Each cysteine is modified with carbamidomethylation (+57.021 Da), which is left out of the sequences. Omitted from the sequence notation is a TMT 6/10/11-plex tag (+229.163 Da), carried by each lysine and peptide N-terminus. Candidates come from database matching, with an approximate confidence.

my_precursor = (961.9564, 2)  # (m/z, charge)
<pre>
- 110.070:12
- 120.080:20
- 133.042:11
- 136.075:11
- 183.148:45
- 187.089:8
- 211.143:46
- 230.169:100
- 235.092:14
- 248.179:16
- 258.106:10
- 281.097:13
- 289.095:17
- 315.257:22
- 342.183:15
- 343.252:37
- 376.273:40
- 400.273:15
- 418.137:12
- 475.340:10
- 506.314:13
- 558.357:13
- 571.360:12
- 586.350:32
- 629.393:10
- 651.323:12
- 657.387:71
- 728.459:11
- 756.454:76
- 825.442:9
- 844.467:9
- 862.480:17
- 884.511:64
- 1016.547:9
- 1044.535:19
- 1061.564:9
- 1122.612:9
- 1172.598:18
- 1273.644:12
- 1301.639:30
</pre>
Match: LGWAVQCQEPLMMM
Probability: 99%
Error: -7.4 ppm
Intensity explained: 76%
Cleavages seen: 10 of 13
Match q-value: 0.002
Cleavage: one end was not made by the enzyme
Order not shown by the fragments: P10-M12
Ions assigned: 133.042 [C(cam) immonium], 183.148 [internal-PL-CO], 211.143 [internal-PL], 230.169 [intact tag], 258.106 [internal-QE], 281.097 [y2], 289.095 [internal-QC], 315.257 [a1], 342.183 [internal-PLM], 343.252 [b1], 400.273 [b2], 418.137 [internal-CQE], 558.357 [a3], 586.350 [b3], 629.393 [a4], 657.387 [b4], 728.459 [a5], 756.454 [b5], 884.511 [b6], 1016.547 [a7], 1044.535 [b7], 1172.598 [b8], 1273.644 [a9], 1301.639 [b9]

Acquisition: Enzyme: trypsin. Ion dissociation was performed by HCD.